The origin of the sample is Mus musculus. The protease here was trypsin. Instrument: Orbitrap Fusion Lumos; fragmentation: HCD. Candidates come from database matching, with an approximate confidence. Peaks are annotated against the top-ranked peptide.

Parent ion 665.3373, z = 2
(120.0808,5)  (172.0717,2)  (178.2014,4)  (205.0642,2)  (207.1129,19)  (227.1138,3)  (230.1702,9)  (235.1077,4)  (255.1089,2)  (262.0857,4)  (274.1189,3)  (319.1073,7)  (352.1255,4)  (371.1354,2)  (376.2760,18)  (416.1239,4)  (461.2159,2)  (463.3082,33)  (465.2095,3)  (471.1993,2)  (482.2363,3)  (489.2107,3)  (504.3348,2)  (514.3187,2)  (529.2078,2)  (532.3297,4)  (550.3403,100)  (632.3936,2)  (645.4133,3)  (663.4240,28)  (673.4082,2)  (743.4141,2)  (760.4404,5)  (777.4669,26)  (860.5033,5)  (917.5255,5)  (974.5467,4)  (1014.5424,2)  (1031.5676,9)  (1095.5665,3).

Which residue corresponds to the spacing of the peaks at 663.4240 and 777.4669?
A difference of 114.0429 is observed; it matches asparagine (N), residue mass 114.0429.

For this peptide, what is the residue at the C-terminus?
Residue: lysine (K).

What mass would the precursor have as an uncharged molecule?
Evaluating 2 × (m/z − 1.00728) gives 1328.660 Da.

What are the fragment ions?
550.3403 [y3] | 463.3082 [y2] | 663.4240 [y4] | 777.4669 [y5] | 207.1129 [a2] | 376.2760 [y1] | 1031.5676 [y9-CH4SO] | 230.1702 [intact tag] | 319.1073 [GM[Oxidation]N internal] | 760.4404 [y5-NH3] | 120.0808 [Imm-F] | 917.5255 [y7-CH4SO] | 860.5033 [y6-CH4SO] | 974.5467 [y8-CH4SO] | 532.3297 [y3-H2O] | 262.0857 [M[Oxidation]N internal] | 235.1077 [b2] | 489.2107 [b6-CH4SO] | 645.4133 [y4-H2O] | 274.1189 [b3-H2O] | 1095.5665 [y9] | 172.0717 [GGG internal] | 205.0642 [GM[Oxidation] internal]

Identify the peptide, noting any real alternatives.
SFGGGM[Oxidation]NLSSK[TMT6plex] (confidence 99%)

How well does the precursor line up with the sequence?
The computed m/z is 665.3371; the error is therefore +0.2 ppm.